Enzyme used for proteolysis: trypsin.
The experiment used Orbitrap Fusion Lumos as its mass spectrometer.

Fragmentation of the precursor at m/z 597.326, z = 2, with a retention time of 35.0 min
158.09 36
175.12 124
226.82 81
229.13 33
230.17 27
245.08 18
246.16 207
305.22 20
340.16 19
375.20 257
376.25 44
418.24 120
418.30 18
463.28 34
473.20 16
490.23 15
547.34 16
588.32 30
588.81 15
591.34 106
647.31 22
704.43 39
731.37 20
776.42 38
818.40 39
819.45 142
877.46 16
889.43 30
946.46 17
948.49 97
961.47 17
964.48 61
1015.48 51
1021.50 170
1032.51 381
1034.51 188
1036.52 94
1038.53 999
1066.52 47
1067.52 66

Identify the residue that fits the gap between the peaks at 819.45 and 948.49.
A gap of 129.04 fits glutamate (E), residue mass 129.04.

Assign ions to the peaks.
[(175.12, "y1 +R"), (246.16, "y2 +A"), (375.20, "y3 +E"), (490.23, "y4 +D"), (731.37, "y6 +QL"), (818.40, "y7 +S"), (376.25, "b1 +(+304.21)-A"), (463.28, "b2 +S"), (591.34, "b3 +Q"), (704.43, "b4 +L"), (819.45, "b5 +D"), (948.49, "b6 +E"), (158.09, "y1-NH3"), (229.13, "y2-NH3"), (473.20, "y4-NH3"), (588.32, "precursor-H2O²⁺"), (588.81, "precursor-NH3²⁺"), (305.22, "intact tag")]

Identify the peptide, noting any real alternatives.
  (+304.21)-ASQLDEAR - very high

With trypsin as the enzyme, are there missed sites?
None were missed.

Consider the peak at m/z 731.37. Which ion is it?
m/z 731.37 is due to y6, that is, the last 6 residues (QLDEAR), charge 1+.

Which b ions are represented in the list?
b1, b2, b3, b4, b5 and b6.

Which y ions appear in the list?
y1, y2, y3, y4, y6 and y7.